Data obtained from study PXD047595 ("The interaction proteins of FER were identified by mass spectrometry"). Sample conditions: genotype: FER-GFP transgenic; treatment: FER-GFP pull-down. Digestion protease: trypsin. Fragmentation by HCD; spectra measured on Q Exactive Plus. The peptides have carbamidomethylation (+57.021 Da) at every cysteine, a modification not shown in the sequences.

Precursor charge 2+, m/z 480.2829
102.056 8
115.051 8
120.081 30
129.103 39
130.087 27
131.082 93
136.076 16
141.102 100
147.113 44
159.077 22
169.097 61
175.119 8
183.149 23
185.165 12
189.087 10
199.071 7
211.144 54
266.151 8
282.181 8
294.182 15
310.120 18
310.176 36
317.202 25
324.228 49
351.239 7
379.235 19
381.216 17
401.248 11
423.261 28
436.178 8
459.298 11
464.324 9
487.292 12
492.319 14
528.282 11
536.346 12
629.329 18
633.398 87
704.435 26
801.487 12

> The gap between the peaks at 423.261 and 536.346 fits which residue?
Gap 113.085: leucine or isoleucine (L/I), residue mass 113.084.

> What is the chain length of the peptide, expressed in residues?
It contains 9 residues.

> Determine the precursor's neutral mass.
Computed: 958.551 Da. Method: (m/z − 1.00728) × 2.

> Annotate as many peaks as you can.
147.113 y1; 310.176 y2; 423.261 y3; 536.346 y4; 633.398 y5; 317.202 y5^2; 704.435 y6; 801.487 y7; 401.248 y7^2; 159.077 b2; 129.103 y1-18; 130.087 y1-17; 131.082 a2; 141.102 int. AP-28; 169.097 int. AP; 183.149 int. PL-28; 211.144 int. PL; 266.151 int. PAP; 282.181 int. APL; 324.228 int. PLL; 379.235 int. PAPL; 487.292 int. PLLY; 492.319 int. PAPLL; 136.076 immonium Y

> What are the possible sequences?
  SAPAPLLYK (0.99)

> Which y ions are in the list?
y1, y2, y3, y4, y5, y6 and y7.

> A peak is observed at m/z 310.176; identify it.
Identity of m/z 310.176: y2 - the last 2 residues (YK), charge 1+.

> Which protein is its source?
Transketolase-1, chloroplastic (TKL-1, Q8RWV0), residues 716 to 724; the same sequence is also encoded elsewhere (other genes: 1).